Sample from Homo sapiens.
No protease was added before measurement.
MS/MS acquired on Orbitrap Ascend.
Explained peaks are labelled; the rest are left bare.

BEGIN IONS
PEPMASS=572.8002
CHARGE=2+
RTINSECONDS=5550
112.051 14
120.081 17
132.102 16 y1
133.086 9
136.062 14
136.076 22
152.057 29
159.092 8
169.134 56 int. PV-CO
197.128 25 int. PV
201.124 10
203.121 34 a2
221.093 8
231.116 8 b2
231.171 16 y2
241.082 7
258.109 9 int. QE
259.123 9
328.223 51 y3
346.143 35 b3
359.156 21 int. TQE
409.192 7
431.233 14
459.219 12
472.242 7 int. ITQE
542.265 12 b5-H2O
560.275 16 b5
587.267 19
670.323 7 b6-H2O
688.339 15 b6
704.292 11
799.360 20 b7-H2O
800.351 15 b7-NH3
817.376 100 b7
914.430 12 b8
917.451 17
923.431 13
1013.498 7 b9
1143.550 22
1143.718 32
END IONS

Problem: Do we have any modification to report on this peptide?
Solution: Modifications to report: none.

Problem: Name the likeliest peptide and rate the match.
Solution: MVDITQEPVL
Conf.: 0.99
Alternatives: none